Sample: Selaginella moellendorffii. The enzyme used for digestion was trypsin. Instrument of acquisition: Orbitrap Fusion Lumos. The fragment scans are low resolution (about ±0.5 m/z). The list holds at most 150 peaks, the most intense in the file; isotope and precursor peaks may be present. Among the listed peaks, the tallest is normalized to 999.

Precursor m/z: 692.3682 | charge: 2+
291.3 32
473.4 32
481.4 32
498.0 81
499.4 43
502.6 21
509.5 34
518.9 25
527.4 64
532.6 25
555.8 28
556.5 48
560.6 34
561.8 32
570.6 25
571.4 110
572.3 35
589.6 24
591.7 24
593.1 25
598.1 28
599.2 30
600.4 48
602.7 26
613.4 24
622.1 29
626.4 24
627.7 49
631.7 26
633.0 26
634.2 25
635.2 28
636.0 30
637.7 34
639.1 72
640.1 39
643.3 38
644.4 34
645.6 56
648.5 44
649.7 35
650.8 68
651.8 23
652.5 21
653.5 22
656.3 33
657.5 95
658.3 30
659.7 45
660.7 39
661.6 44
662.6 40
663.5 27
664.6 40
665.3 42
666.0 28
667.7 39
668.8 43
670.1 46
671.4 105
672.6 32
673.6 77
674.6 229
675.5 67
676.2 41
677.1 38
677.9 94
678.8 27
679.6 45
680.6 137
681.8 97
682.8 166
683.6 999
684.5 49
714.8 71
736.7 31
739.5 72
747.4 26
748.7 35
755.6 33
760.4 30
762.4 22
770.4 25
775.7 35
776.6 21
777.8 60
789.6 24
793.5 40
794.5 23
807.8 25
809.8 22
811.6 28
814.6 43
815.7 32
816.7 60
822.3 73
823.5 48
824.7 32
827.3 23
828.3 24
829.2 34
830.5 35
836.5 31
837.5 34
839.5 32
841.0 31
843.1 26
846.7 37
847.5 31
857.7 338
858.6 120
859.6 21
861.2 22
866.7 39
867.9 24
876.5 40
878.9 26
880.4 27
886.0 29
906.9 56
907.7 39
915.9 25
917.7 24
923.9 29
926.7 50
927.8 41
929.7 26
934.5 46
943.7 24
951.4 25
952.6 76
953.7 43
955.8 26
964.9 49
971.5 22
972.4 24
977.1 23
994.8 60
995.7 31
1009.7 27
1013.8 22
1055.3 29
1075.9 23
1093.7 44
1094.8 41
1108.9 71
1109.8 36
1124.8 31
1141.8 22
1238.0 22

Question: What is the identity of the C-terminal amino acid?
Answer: K, that is, lysine.

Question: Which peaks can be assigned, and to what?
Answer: {"683.6": "parent-H2O++", "857.7": "y8+", "858.6": "y8+ iso1", "571.4": "y10++", "498.0": "y9++", "739.5": "b6+", "527.4": "b4+", "1093.7": "b9+", "291.3": "y3+"}

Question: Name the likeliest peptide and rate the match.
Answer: ELFHPDQLISGK
Assignment confidence: firm
Other candidates: none

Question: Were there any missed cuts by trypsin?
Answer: No site was missed.

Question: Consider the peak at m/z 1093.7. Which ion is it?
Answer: m/z 1093.7 represents b9+, namely the first 9 residues (ELFHPDQLI), charge 1+.